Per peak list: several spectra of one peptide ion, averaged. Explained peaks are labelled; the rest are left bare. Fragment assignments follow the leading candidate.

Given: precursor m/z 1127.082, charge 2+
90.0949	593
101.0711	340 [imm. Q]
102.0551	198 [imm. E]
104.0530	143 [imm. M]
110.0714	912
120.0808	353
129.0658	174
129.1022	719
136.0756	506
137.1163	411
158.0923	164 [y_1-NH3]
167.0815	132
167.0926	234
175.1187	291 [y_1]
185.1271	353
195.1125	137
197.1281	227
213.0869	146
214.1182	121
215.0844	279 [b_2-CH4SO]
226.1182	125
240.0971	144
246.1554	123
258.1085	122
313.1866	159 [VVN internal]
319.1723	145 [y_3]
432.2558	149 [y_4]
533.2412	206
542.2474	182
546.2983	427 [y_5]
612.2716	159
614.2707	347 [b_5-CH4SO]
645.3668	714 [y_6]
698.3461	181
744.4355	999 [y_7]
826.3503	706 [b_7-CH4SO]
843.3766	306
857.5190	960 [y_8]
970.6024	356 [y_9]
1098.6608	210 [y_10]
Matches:
  M[Oxidation]MRENPDK[Label:13C(6)15N(2)]EQLLVVNLSGR | 0.70
  MM[Oxidation]RENPDK[Label:13C(6)15N(2)]EQLLVVNLSGR | 0.30
The peaks do not settle the modification site.
Source protein: Tryptophan synthase beta chain (trpB, P0A879) | Organism: Escherichia coli

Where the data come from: The sample analysed here came from Escherichia coli. Fragmentation technique: HCD.